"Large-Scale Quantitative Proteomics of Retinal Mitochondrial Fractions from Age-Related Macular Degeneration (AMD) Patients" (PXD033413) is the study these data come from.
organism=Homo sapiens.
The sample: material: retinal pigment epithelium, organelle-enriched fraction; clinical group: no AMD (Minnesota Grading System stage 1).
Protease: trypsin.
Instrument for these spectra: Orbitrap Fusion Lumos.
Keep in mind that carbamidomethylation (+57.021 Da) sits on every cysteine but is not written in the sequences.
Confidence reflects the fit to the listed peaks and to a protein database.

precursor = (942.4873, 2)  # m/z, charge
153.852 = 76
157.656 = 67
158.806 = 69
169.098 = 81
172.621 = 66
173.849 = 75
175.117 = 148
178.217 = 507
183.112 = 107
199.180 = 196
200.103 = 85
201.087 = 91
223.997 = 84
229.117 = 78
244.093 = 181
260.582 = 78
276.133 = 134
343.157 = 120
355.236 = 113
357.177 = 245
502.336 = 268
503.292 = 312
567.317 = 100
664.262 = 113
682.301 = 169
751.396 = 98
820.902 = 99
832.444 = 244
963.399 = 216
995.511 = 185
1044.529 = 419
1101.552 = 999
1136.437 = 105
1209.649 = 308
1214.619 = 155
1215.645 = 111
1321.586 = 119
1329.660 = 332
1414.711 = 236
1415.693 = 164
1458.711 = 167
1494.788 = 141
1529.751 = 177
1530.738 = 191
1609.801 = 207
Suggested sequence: LLQAEDLGPDTLDSLQR (very strong)
Elemental formula: C80H134N22O30 | Intensity explained: 44% | Backbone bonds with an ion: 9 of 16 | Protein: AP-5 complex subunit zeta-1 (AP5Z1, O43299) | Taxon: Homo sapiens
Labelled peaks: 1101.552 (y_10), 1044.529 (y_9), 1329.660 (y_12), 503.292 (y_4), 832.444 (y_7), 199.180 (a_2), 1529.751 (y_14), 1458.711 (y_13), 1214.619 (y_11), 175.117 (y_1), 355.236 (b_3), 820.902 (y_15-17^2), 201.087 (int(AE)), 200.103 (int(QA)), 229.117 (int(DL))